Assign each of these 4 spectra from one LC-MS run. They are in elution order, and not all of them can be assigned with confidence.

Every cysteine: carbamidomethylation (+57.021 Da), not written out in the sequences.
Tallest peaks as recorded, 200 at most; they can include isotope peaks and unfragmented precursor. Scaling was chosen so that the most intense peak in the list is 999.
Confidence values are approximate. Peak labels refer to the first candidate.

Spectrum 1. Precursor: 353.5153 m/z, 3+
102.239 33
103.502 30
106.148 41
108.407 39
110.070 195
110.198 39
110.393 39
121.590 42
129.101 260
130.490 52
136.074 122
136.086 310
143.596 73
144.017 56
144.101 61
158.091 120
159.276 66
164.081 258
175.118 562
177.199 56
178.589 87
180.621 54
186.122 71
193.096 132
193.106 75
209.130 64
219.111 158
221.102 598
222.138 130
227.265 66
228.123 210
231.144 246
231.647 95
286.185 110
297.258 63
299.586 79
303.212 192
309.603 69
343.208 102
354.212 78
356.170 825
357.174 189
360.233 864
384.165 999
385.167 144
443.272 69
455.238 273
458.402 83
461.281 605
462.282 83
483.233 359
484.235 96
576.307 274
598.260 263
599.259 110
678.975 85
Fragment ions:
175.12 y1 +R
303.21 y2 +K
360.23 y3 +G
180.62 y3++
461.28 y4 +T
231.14 y4++
576.31 y5 +D
164.08 b1 +[Delta:H(2)C(2)]-H
221.10 b2 +G
384.17 b3 +Y
483.23 b4 +V
598.26 b5 +D
158.09 y1-NH3
286.19 y2-NH3
143.60 y2-NH3++
343.21 y3-NH3
443.27 y4-H2O
222.14 y4-H2O++
136.09 a1
193.11 a2
356.17 a3
455.24 a4
186.12 int GK
110.07 H immonium
136.07 Y immonium
231.65 y4++ M+1
357.17 a3 M+1
385.17 b3 M+1
462.28 y4 M+1
484.24 b4 M+1
599.26 b5 M+1
Peptide: [Delta:H(2)C(2)]-HGYVDTGKR, highly likely, 85%
Theoretical neutral mass: 1057.5305 Da; Share of listed intensity explained: 81%

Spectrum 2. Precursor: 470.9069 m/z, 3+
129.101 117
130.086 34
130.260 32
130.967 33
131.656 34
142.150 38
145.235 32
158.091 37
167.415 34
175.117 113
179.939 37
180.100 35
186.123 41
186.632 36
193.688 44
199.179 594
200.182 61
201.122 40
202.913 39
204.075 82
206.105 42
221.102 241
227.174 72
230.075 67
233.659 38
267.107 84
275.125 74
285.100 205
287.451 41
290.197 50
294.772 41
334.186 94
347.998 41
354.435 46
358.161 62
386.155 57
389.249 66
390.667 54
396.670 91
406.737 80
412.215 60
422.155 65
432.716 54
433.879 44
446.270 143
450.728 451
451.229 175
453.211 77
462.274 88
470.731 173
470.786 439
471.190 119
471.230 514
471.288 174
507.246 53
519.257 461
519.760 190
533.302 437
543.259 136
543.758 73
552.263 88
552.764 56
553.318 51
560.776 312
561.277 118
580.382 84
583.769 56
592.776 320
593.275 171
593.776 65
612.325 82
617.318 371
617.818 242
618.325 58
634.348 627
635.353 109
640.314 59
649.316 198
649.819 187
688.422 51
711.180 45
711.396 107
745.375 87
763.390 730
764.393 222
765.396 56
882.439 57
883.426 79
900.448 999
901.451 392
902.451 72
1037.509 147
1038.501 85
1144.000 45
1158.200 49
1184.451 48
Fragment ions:
389.25 y3 +SVR[Dimethyl]
446.27 y4 +G
533.30 y5 +S
634.35 y6 +T
763.39 y7 +E
900.45 y8 +H
450.73 y8++
1037.51 y9 +H
519.26 y9++
592.78 y10++ +M[Oxidation]
649.32 y11++ +I
227.17 b2 +II
186.12 y1-NH3
617.32 y6-NH3
745.38 y7-H2O
882.44 y8-H2O
883.43 y8-NH3
560.78 y10-CH4SO++
583.77 y10-H2O++
640.31 y11-H2O++
901.45 b8-CH4SO
199.18 a2
267.11 int HE
275.13 int HH
285.10 int M[Oxidation]H
200.18 a2 M+1
451.23 y8++ M+1
519.76 y9++ M+1
561.28 y10-CH4SO++ M+1
593.28 y10++ M+1
593.78 y10++ M+2
618.33 y6-NH3 M+1
635.35 y6 M+1
649.82 y11++ M+1
764.39 y7 M+1
765.40 y7 M+2
902.45 b8-CH4SO M+1
Peptide: IIM[Oxidation]HHETSGSVR[Dimethyl], more likely than not, 70%

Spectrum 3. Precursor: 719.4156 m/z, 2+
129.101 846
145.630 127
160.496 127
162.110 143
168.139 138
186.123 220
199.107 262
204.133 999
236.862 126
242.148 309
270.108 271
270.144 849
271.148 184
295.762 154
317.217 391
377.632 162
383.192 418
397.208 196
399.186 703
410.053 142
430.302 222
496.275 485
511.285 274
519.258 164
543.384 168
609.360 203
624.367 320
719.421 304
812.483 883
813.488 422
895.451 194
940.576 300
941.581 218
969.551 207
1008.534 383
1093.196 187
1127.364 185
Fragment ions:
204.13 y2 +GK
317.22 y3 +I
430.30 y4 +L
543.38 y5 +I
812.48 y8 +PGD
940.58 y9 +K
199.11 b2 +[Formyl]-IG
270.14 b3 +A
399.19 b4 +E
895.45 b9
1008.53 b10 +I
129.10 y1-H2O
186.12 y2-H2O
242.15 a3
719.42 parent++
270.11 int PGD
383.19 int PGDI
496.28 int PGDIL
609.36 int PGDILI
271.15 b3 M+1
813.49 y8 M+1
941.58 y9 M+1
Peptide: [Formyl]-IGAEVKPGDILIGK, highly likely, 90%
Molecular formula: C65H112N16O20; Theoretical neutral mass: 1436.8239 Da; Share of listed intensity explained: 78%

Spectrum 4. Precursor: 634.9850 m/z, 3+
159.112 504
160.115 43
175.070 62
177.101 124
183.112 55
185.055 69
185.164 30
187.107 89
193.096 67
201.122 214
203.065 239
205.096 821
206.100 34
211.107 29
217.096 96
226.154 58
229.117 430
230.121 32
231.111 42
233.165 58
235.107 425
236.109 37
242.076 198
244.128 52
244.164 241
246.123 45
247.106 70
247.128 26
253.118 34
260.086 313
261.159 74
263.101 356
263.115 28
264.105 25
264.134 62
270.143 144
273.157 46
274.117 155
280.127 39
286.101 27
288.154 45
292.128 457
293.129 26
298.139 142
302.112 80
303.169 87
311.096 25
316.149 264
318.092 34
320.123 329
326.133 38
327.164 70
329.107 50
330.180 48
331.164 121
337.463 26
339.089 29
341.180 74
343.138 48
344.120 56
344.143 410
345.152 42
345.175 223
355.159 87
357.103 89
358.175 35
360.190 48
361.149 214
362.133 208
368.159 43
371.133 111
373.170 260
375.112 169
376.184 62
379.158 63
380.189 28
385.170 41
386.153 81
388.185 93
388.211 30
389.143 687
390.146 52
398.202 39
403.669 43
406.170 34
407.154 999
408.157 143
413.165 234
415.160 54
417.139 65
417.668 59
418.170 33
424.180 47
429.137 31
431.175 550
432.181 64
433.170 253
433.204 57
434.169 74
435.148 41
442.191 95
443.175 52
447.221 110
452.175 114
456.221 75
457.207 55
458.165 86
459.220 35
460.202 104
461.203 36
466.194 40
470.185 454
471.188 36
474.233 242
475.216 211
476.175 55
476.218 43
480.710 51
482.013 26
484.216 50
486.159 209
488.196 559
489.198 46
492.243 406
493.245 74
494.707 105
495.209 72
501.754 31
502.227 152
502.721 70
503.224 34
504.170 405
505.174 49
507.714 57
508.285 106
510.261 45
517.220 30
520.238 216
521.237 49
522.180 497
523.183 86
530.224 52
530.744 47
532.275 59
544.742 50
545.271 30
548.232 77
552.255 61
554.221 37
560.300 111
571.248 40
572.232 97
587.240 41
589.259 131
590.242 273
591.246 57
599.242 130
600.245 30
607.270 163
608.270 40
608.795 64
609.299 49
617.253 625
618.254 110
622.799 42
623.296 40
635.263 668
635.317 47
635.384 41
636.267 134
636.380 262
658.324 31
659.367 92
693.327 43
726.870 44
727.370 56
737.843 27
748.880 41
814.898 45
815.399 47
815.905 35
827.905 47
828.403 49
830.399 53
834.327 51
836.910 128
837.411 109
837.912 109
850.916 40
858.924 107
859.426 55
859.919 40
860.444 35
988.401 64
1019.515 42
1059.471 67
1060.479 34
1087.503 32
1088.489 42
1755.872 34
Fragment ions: no assignments
Peptide: unassigned

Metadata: The specimen is from Flavobacterium johnsoniae UW101. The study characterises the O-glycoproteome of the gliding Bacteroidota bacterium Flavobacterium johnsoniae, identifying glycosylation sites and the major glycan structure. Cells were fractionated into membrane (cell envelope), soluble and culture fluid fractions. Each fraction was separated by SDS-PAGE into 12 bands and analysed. Recorded for this sample: strain: UW101; material: soluble fraction; extract: SDS-PAGE gel bands, trypsin digest. The protease here was trypsin. Measurements were performed with Orbitrap Fusion Lumos as the instrument.